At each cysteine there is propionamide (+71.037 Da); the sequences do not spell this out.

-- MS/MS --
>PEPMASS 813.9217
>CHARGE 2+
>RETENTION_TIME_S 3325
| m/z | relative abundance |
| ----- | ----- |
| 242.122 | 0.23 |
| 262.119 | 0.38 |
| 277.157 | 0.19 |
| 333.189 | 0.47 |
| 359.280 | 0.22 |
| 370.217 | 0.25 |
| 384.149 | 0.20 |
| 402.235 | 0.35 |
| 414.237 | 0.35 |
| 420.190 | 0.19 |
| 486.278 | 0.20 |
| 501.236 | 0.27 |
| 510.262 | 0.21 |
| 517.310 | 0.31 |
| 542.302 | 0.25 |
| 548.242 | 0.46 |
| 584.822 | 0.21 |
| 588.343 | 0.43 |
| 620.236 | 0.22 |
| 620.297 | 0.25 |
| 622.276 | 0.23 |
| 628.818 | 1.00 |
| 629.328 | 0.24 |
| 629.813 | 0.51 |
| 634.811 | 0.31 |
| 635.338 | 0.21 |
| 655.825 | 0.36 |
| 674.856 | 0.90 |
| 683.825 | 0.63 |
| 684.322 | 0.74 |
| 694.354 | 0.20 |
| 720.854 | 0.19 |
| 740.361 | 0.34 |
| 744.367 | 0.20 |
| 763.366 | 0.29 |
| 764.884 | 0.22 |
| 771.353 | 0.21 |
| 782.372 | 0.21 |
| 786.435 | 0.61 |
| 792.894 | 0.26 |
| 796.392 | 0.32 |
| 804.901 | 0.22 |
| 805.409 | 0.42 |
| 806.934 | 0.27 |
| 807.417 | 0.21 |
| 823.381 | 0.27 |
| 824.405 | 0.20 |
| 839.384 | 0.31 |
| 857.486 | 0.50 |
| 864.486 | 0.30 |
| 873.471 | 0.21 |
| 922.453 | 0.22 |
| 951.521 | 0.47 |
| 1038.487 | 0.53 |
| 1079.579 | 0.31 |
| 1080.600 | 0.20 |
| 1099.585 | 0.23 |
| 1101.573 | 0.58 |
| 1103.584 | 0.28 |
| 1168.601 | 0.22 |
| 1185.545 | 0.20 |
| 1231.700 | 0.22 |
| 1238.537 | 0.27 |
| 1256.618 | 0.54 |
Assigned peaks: 333.189 [y3], 420.190 [b4], 517.310 [y5], 548.242 [b5], 588.343 [y6], 804.901 [parent-H2O++], 805.409 [parent-NH3++], 864.486 [y8], 951.521 [y9], 1079.579 [y10]
Possible sequences:
1) AFSNQQSYIAAISAR, almost certain, 99%
PTMs: none; Chemical formula: C71H111N21O23; Calculated mass: 1625.8162 Da; Explained intensity: 17%; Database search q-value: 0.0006; Neutral mass: 1625.829 Da; Peptide ends: one end was not made by the enzyme

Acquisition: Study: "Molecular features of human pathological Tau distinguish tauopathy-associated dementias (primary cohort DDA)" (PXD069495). Origin (species): Homo sapiens. Conditions of this sample: material: cerebral cortex; clinical group: chronic traumatic encephalopathy; extract: sarkosyl-insoluble fraction. Peptides were produced with trypsin as the protease. Instrument: timsTOF Pro.